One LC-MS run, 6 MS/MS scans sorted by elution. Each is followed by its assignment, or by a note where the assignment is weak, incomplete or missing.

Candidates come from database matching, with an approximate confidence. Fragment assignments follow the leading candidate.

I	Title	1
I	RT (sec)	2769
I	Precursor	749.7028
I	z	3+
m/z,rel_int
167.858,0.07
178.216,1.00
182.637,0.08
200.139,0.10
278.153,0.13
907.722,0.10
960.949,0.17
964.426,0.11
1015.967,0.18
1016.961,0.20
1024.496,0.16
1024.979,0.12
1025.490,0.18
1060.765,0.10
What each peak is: 278.153 y2 +MK | 964.426 y8 | 1024.496 y16 2+ | 200.139 b2 +AK | 1015.967 y16-NH3 2+
Interpretation: AKQEQEAKQK(gg)LEEDAEMK
Confidence in the match: 30%
Close rivals: AKQEQEAK(gg)QKLEEDAEMK (30%)
The site of the modification is ambiguous.

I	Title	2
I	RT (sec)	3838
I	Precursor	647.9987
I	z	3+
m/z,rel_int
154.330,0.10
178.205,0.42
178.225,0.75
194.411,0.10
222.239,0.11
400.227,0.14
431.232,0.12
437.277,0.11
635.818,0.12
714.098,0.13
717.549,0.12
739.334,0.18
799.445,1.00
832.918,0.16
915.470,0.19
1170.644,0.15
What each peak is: 431.232 y3 +QQR | 799.445 y7 | 400.227 y7 2+ | 1170.644 y9 +EK(gg)
Interpretation: GIYAYGFEK(gg)PSAIQQR
Confidence in the match: 60%
Close rivals: none

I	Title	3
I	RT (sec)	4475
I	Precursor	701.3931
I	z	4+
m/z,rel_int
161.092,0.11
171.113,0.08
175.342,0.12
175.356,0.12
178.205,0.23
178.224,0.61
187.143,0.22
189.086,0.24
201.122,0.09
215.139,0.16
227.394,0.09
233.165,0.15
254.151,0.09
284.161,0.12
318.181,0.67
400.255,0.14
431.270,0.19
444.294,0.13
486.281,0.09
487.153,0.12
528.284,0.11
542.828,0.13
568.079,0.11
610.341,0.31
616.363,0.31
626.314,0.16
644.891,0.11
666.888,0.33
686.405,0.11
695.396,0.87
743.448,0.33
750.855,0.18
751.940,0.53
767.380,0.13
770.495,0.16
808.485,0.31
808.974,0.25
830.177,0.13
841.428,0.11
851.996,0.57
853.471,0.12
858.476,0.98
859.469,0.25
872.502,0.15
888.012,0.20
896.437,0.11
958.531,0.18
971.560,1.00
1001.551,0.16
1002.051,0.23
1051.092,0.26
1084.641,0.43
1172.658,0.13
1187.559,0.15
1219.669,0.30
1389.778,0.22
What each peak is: 400.255 y4 | 770.495 y7 +TLR | 1219.669 y11 | 610.341 y11 2+ | 666.888 y12 2+ +L | 1389.778 y13 +G | 695.396 y13 2+ | 751.940 y14 2+ +I | 808.485 y15 2+ +L | 851.996 y16 2+ +S | 1001.551 y19 2+ +NNA | 1051.092 y20 2+ +V | 189.086 b2 +TS | 284.161 b3-H2O | 161.092 a2 | 254.151 int(PGV) | 1002.051 y19 2+ isotope
Interpretation: TSLSAK(gg)VNNASLIGLGYTQTLRPGVK
Confidence in the match: 90%
Close rivals: none
Protein's organism: Homo sapiens; Order not fixed by the main ion series: T1-S2, L3-K6, N8-A10, G16-Q19, T20-R22, P23-K26

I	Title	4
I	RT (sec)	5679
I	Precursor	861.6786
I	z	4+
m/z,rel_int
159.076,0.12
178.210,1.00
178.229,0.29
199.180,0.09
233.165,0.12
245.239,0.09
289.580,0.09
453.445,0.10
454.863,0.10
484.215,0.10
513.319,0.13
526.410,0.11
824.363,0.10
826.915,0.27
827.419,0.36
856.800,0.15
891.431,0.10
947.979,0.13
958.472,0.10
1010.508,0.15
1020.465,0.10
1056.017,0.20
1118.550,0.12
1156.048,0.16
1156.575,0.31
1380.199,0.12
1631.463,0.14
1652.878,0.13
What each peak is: 513.319 y5 | 826.915 y14 2+ | 947.979 y15 2+ +K(gg) | 1056.017 y17 2+ +SE | 159.076 b2 +SA | 1020.465 b11 | 1156.575 b22-H2O 2+ | 827.419 y14 2+ isotope
Interpretation: SALGSSALSDMISISEK(gg)PLAEQDWYHGAIPR
Confidence in the match: 60%
Close rivals: none

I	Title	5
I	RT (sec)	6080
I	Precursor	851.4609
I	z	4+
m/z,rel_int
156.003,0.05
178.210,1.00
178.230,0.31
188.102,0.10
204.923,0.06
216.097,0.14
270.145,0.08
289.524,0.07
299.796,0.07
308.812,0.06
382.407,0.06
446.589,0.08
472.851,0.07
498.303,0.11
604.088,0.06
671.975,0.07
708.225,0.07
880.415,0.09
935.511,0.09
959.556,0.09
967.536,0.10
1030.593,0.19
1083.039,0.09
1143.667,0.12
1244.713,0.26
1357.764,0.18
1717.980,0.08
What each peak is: 959.556 y8 | 1030.593 y9 +A | 1143.667 y10 +I | 1244.713 y11 +T | 1357.764 y24 2+ | 967.536 y26 3+ +VS | 216.097 b2 +NT | 188.102 a2
Interpretation: NTSTVVSPSLLEKDPAFQMITIAK(gg)ETGLGLK
Confidence in the match: 60%
Close rivals: none

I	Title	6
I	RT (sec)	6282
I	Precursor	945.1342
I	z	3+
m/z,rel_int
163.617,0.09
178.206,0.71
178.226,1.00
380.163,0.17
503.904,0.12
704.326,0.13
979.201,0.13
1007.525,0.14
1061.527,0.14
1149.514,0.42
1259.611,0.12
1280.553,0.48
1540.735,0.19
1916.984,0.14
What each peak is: 704.326 y5 | 1149.514 y10 | 1280.553 y11 +M | 1540.735 y13 +FI | 380.163 b3-H2O
Interpretation: FSYLAVIEGAK(gg)FIMGDSSVQDQWK
Confidence in the match: 60%
Close rivals: none

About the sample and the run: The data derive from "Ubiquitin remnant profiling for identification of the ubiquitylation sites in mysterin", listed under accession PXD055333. Sample from Homo sapiens. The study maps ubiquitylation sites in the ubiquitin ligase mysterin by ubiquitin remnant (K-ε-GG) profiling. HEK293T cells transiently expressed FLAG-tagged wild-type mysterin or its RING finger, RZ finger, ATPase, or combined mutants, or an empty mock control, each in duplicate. Recorded for this sample: strain: HEK293T; material: cells; genotype: mysterin RING finger mutant (H4014N) overexpression; extract: K-ε-GG ubiquitin remnant peptide enrichment. Peptides were produced with trypsin as the protease. Run on Orbitrap Fusion Lumos, fragmented with HCD.